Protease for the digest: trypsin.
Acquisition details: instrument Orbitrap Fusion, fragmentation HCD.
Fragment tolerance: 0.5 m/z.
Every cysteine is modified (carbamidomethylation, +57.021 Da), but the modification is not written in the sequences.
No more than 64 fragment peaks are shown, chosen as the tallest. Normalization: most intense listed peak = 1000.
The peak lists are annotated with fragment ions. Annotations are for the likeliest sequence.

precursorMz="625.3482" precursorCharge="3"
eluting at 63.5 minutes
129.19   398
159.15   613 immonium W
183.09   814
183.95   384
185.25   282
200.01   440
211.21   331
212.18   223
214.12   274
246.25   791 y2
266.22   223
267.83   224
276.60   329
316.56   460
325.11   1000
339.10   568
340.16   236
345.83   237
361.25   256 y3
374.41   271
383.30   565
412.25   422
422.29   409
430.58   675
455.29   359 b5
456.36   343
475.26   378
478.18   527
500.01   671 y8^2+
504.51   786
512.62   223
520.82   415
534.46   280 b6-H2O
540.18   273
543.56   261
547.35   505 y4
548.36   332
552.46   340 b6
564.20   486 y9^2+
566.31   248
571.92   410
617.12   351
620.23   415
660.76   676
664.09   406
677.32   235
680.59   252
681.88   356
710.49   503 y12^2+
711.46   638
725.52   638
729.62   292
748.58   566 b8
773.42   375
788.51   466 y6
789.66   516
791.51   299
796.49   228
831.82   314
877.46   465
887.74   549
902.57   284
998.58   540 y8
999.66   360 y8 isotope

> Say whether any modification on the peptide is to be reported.
No, nothing to report.

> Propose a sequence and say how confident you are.
AKAPSPPVQPIQIWDAR - firm